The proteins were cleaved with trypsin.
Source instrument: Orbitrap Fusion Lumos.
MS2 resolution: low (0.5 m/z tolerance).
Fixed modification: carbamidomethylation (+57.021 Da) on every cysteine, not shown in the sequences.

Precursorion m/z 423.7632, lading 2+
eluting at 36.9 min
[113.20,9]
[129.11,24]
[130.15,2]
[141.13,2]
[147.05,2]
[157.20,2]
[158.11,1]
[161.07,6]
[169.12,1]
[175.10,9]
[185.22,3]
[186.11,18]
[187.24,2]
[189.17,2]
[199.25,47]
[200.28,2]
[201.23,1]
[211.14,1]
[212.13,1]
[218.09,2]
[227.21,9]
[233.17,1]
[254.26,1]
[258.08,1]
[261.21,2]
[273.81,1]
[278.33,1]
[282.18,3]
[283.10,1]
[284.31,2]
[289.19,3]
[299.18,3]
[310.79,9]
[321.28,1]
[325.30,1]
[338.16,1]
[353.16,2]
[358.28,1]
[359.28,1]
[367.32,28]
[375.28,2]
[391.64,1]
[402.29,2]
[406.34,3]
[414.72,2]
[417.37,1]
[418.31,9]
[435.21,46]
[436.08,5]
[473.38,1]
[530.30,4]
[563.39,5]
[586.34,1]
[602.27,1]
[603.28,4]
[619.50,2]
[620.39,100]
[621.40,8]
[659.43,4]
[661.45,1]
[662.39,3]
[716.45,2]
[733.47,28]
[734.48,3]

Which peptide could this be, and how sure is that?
{"ILGKPYR": "99%"}

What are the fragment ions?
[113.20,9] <unknown>
[129.11,24] <unknown>
[130.15,2] <unknown>
[141.13,2] <unknown>
[147.05,2] <unknown>
[157.20,2] <y(1)-H2O>
[158.11,1] <unknown>
[161.07,6] <unknown>
[169.12,1] <unknown>
[175.10,9] <y(1)>
[185.22,3] <unknown>
[186.11,18] <unknown>
[187.24,2] <unknown>
[189.17,2] <unknown>
[199.25,47] <a(2)>
[200.28,2] <unknown>
[201.23,1] <unknown>
[211.14,1] <unknown>
[212.13,1] <unknown>
[218.09,2] <unknown>
[227.21,9] <b(2)>
[233.17,1] <unknown>
[254.26,1] <unknown>
[258.08,1] <unknown>
[261.21,2] <unknown>
[273.81,1] <unknown>
[278.33,1] <unknown>
[282.18,3] <y(4) 2+>
[283.10,1] <unknown>
[284.31,2] <unknown>
[289.19,3] <unknown>
[299.18,3] <unknown>
[310.79,9] <y(5) 2+>
[321.28,1] <unknown>
[325.30,1] <unknown>
[338.16,1] <unknown>
[353.16,2] <unknown>
[358.28,1] <unknown>
[359.28,1] <unknown>
[367.32,28] <y(6) 2+>
[375.28,2] <unknown>
[391.64,1] <unknown>
[402.29,2] <unknown>
[406.34,3] <unknown>
[414.72,2] <unknown>
[417.37,1] <unknown>
[418.31,9] <y(3)-NH3>
[435.21,46] <y(3)>
[436.08,5] <y(3) isotope>
[473.38,1] <unknown>
[530.30,4] <unknown>
[563.39,5] <y(4)>
[586.34,1] <unknown>
[602.27,1] <unknown>
[603.28,4] <y(5)-NH3>
[619.50,2] <unknown>
[620.39,100] <y(5)>
[621.40,8] <y(5) isotope>
[659.43,4] <unknown>
[661.45,1] <unknown>
[662.39,3] <unknown>
[716.45,2] <unknown>
[733.47,28] <y(6)>
[734.48,3] <y(6) isotope>

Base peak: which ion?
The peak at m/z 620.39 comes from y(5), that is, the last 5 residues (GKPYR), charge 1+.

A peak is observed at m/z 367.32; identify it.
At m/z 367.32: y(6) 2+, corresponding to the last 6 residues (LGKPYR), charge 2+.

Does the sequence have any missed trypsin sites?
No site was missed.